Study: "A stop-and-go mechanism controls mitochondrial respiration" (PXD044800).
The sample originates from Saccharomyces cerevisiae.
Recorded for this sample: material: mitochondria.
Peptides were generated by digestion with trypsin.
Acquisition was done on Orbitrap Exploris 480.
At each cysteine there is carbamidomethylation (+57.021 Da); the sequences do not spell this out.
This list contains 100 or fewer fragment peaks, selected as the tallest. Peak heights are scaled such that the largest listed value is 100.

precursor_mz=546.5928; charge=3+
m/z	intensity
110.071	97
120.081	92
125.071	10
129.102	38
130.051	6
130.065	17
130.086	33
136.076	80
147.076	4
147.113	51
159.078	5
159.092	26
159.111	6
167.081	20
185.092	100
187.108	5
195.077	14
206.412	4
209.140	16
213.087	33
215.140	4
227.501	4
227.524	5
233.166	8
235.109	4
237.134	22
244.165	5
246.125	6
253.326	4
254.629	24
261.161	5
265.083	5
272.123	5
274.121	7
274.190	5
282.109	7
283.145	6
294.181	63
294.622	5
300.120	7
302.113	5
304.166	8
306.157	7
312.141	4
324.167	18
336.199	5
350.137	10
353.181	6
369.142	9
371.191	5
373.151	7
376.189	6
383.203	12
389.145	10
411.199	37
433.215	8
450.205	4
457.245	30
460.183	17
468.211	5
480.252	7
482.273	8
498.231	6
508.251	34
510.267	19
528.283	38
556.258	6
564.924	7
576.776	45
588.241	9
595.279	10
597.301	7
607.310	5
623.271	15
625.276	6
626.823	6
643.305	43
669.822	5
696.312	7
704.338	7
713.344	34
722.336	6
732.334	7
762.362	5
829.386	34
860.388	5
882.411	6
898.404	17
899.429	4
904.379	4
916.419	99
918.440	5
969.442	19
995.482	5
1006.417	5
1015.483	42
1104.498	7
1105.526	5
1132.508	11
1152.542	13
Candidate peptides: {"DPSSVHVSWDAYFK": "secure"}
PTMs: none
Mass error: +2.7 ppm
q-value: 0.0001
Protein: 2-oxoglutarate dehydrogenase, mitochondrial (KGD1, P20967)
Measured neutral mass: 1636.757 Da
Order not fixed by the main ion series: D1-P2, S4-V5
Labelled peaks: 147.113 -> y1; 294.181 -> y2; 457.245 -> y3; 528.283 -> y4; 643.305 -> y5; 829.386 -> y6; 916.419 -> y7; 1015.483 -> y8; 508.251 -> y8(2+); 1152.542 -> y9; 576.776 -> y9(2+); 669.822 -> y11(2+); 713.344 -> y12(2+); 213.087 -> b2; 300.120 -> b3; 623.271 -> b6; 312.141 -> b6(2+); 722.336 -> b7; 498.231 -> b9(2+); 129.102 -> y1-H2O; 130.086 -> y1-NH3; 510.267 -> y4-H2O; 898.404 -> y7-H2O; 450.205 -> y7-NH3(2+); 195.077 -> b2-H2O; 282.109 -> b3-H2O; 369.142 -> b4-H2O; 468.211 -> b5-H2O; 704.338 -> b7-H2O; 185.092 -> a2; 272.123 -> a3; 595.279 -> a6; 159.111 -> internal SV-CO; 187.108 -> internal SV; 209.140 -> internal VH-CO; 235.109 -> internal AY; 237.134 -> internal VH; 302.113 -> internal WD; 306.157 -> internal SVH-H2O; 324.167 -> internal SVH; 336.199 -> internal VHV; 350.137 -> internal DAY; 371.191 -> internal PSSV; 373.151 -> internal WDA; 389.145 -> internal SWD; 411.199 -> internal SSVH; 460.183 -> internal SWDA; 110.071 -> H immonium; 120.081 -> F immonium; 136.076 -> Y immonium; 159.092 -> W immonium